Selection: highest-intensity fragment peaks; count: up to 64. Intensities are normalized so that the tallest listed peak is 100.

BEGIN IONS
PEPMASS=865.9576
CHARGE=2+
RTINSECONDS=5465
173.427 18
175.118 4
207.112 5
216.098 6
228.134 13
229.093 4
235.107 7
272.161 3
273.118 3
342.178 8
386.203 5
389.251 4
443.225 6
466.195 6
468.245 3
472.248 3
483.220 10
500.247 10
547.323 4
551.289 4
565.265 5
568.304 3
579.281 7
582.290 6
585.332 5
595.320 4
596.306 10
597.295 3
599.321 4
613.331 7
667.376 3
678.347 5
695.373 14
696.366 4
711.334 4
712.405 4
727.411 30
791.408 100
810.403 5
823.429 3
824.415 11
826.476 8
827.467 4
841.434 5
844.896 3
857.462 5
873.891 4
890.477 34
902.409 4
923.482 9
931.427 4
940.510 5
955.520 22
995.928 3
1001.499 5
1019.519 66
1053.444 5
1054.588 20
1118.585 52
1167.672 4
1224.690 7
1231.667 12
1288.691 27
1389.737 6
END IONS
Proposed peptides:
- INNTGLVEVPM[Oxidation]GTTLR (prob. 99%)
PTMs: oxidation on M11
Molecular formula: C73H127N21O25S
Monoisotopic mass: 1729.9033 Da
Precursor error: -1.5 ppm
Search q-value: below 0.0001
Order not shown by the fragments: I1-N2, P10-M11, G12-T13, T14-L15
Marked peaks: 175.118 = y1; 216.098 = internal NT; 228.134 = b2; 229.093 = internal NN; 272.161 = internal TGL; 273.118 = internal NTG; 342.178 = b3; 386.203 = internal NTGL; 389.251 = y3; 443.225 = b4; 472.248 = a5; 483.220 = b5-NH3; 500.247 = b5; 547.323 = y5; 551.289 = y10-NH3 2+; 585.332 = a6; 595.320 = b6-H2O; 596.306 = b6-NH3; 613.331 = b6; 695.373 = y13 2+; 712.405 = b7; 727.411 = y7-CH4SO; 791.408 = y7; 823.429 = b8-H2O; 824.415 = b8-NH3; 826.476 = y8-CH4SO; 841.434 = b8; 890.477 = y8; 923.482 = b9-NH3; 940.510 = b9; 955.520 = y9-CH4SO; 1001.499 = y9-H2O; 1019.519 = y9; 1054.588 = y10-CH4SO; 1118.585 = y10; 1167.672 = y11-CH4SO; 1224.690 = y12-CH4SO; 1231.667 = y11; 1288.691 = y12; 1389.737 = y13

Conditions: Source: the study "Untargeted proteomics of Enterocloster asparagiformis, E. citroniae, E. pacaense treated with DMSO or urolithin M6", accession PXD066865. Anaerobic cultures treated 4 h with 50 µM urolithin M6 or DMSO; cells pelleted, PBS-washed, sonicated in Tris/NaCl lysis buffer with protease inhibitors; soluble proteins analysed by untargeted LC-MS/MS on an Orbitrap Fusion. Proteolysis: trypsin. Acquisition instrument: Orbitrap Fusion.